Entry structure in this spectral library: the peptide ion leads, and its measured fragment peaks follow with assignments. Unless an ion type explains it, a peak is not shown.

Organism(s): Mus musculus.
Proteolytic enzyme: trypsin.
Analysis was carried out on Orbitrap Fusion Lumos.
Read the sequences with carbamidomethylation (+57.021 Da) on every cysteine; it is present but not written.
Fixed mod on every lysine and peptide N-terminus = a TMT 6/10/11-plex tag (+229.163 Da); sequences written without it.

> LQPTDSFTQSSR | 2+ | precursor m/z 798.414
120.081	5	Imm-F
158.092	5	y1-NH3
175.119	18	y1
230.113	6	internal TQ
230.170	100	intact tag
262.151	7	y2
315.259	44	a1
343.254	60	b1
349.183	5	y3
401.166	5	internal PTDS
443.318	18	a2
471.313	58	b2
578.289	5	y5
669.413	6	b4
725.355	6	y6
784.439	29	b5
789.409	10	precursor-H2O^2
794.377	8	y7-H2O
812.389	72	y7
853.458	6	b6-H2O
871.471	17	b6
927.414	7	y8
1018.536	7	b7
1028.463	7	y9
1107.510	5	y10-H2O
1108.489	6	y10-NH3
1119.586	5	b8
1125.514	70	y10
1235.565	10	y11-H2O
1236.548	16	y11-NH3
1253.574	14	y11
ID confidence: near certain

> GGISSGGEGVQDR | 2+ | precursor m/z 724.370
175.119	73	y1
230.170	100	intact tag
287.191	26	b1
344.212	18	b2
429.302	13	a3
457.297	15	b3
574.293	27	y5
631.360	13	b5
745.405	11	b7
874.444	16	b8
931.467	38	b9
991.443	24	y10
1030.538	13	b10
ID confidence: near certain